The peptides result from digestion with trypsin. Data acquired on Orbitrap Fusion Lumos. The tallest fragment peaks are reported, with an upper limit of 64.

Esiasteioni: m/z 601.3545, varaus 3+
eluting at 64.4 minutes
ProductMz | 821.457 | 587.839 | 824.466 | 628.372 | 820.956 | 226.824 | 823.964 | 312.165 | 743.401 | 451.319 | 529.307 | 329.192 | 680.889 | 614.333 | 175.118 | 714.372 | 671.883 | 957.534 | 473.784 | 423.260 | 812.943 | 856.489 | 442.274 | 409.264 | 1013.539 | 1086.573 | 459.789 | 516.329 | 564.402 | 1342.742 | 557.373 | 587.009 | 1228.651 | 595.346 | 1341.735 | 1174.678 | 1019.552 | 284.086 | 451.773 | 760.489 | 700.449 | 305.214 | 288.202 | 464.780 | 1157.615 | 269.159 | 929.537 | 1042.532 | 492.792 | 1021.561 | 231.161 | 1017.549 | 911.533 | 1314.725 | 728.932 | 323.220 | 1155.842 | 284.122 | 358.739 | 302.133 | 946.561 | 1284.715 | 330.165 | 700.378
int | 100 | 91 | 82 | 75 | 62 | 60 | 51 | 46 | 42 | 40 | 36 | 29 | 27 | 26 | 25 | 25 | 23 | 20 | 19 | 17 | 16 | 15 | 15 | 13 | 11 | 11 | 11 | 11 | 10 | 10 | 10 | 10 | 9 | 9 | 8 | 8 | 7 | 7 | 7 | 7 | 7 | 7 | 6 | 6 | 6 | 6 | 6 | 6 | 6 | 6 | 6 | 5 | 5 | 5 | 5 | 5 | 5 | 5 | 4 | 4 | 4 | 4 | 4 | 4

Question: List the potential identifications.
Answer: [TMTpro]-RLAAETIDVSLPGR [0.99]

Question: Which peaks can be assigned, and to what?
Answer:
- y1, 175.118
- b1++, 231.161
- int AET-H2O, 284.122
- int AET, 302.133
- intact tag, 305.214
- y3-NH3, 312.165
- b3++, 323.220
- y3, 329.192
- int TID, 330.165
- b4++, 358.739
- b5++, 423.260
- y4, 442.274
- b6-H2O++, 464.780
- b6++, 473.784
- y5, 529.307
- b2-NH3, 557.373
- b8++, 587.839
- p-H2O+++, 595.346
- y6, 628.372
- b10-H2O++, 671.883
- b10++, 680.889
- y7, 743.401
- y8, 856.489
- b6-NH3, 929.537
- b6, 946.561
- y9, 957.534
- y10, 1086.573
- y11, 1157.615
- b8, 1174.678
- y12, 1228.651
- y13, 1341.735
- y13 isotope, 1342.742

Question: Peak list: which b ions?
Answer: b1, b3, b4, b5, b6, b8 and b10.